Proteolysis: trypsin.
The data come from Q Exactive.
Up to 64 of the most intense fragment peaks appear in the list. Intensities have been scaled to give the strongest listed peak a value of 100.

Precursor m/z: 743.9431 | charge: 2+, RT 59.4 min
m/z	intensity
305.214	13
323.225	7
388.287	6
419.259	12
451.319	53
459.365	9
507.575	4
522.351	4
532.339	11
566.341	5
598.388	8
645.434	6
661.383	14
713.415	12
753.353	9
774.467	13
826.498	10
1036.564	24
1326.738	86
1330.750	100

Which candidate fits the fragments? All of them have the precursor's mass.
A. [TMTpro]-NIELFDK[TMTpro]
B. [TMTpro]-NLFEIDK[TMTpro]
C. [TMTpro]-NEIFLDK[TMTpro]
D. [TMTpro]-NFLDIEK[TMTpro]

A
How many b and y ions match? 9 for A, 5 for B, 6 for C and 3 for D.

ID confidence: 99%
Peak identities: y1+ 451.319, y2+ 566.341, y3+ 713.415, y4+ 826.498, b1+ 419.259, b2+ 532.339, b3+ 661.383, b4+ 774.467, b6+ 1036.564, cleaved tag 305.214